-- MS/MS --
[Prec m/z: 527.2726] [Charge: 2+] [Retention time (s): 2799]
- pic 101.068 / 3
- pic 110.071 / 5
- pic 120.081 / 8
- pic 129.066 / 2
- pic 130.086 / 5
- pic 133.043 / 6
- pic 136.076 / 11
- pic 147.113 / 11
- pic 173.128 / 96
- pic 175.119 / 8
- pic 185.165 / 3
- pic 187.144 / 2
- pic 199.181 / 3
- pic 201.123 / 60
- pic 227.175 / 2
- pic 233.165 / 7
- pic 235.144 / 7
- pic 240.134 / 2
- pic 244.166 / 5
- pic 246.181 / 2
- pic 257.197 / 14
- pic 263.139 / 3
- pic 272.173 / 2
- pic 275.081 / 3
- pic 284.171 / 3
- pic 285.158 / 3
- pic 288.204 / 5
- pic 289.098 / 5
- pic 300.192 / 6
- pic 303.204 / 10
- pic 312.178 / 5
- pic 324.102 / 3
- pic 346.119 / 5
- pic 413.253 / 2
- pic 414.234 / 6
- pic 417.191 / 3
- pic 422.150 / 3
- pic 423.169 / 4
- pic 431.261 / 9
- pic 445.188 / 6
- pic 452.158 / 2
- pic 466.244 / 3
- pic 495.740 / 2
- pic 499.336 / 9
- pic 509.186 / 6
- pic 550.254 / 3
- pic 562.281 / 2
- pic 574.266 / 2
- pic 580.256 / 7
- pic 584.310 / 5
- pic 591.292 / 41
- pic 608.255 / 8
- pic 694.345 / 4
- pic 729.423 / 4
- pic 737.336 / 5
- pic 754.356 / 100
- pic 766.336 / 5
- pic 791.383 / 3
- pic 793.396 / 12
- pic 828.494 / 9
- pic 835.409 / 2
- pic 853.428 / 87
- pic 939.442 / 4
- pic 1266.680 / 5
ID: SLVYC[Carbamidomethyl]QGVK (99%)
PTMs: carbamidomethylation on C5; Calculated mass: 1052.5325 Da; Precursor error: -1.7 ppm; Intensity explained: 73%; Protein match: Aminopeptidase (g.27940, A0A1B6GC72); Precursor neutral mass: 1052.531 Da; Stretches of unproven order: S1-L2
Peak annotations: 130.086 y_1-NH3, 133.043 imm. C(cam), 136.076 imm. Y, 147.113 y_1, 173.128 a_2, 201.123 b_2, 235.144 internal VY-CO, 246.181 y_2, 263.139 internal VY, 285.158 internal QGV, 289.098 internal C[Carbamidomethyl]Q, 300.192 b_3, 303.204 y_3, 324.102 internal YC[Carbamidomethyl], 346.119 internal C[Carbamidomethyl]QG, 413.253 y_4-H2O, 414.234 y_4-NH3, 423.169 internal VYC[Carbamidomethyl], 431.261 y_4, 445.188 internal C[Carbamidomethyl]QGV, 452.158 internal YC[Carbamidomethyl]Q, 574.266 y_5-NH3, 591.292 y_5, 737.336 y_6-NH3, 754.356 y_6, 853.428 y_7

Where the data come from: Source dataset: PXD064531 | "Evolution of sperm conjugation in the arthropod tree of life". The sample: organism: Cuerna striata; material: spermatostyles (pooled from several males); extract: SDS-PAGE gel slice, in-gel tryptic digest; fraction: gel slice 2. Protein cleavage by trypsin. The peptides were measured on Orbitrap Fusion Lumos.